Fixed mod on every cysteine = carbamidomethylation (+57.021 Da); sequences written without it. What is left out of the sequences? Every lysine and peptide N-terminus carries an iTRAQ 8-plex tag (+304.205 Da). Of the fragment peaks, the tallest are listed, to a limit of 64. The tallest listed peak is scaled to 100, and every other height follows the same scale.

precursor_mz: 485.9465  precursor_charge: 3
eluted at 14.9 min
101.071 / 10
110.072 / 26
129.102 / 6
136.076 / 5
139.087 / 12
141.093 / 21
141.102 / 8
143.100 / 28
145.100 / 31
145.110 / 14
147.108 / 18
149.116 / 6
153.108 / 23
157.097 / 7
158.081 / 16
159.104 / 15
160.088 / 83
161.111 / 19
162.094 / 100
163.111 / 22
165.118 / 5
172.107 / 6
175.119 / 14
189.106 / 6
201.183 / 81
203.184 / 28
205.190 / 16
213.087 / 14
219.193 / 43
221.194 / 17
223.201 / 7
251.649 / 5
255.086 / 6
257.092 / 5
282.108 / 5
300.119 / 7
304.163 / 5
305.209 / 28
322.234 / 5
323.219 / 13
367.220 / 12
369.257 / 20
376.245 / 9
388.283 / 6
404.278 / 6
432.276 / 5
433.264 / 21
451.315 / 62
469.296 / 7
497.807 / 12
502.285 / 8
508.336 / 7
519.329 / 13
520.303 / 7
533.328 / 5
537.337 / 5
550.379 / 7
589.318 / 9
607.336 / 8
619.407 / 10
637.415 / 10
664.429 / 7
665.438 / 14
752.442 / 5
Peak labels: y1 at 451.315, y2 at 550.379, y3 at 637.415, y4 at 752.442, b1 at 433.264, b2 at 520.303, b3 at 607.336, y3-H2O at 619.407, b2-H2O at 502.285, b3-H2O at 589.318, immonium Q at 101.071, whole tag at 305.209
Potential peptides:
1. QSSPDSVK - high
Modified residues: only the fixed ones; Elemental formula: C48[13C]14H106N16[15N]2O21; Theoretical neutral mass: 1454.8190 Da; Intensity explained: 18%; Bonds covered: 7 of 7; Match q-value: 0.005; Protein match: Collagen alpha-3(VI) chain (COL6A3, P12111); Position in protein: 1939-1946; Species: Homo sapiens

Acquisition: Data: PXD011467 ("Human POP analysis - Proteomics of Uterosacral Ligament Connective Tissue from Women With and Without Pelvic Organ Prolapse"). Species sampled: Homo sapiens. Conditions of this sample: material: uterosacral ligament connective tissue. Peptides were generated by digestion with trypsin. Instrument | Q Exactive.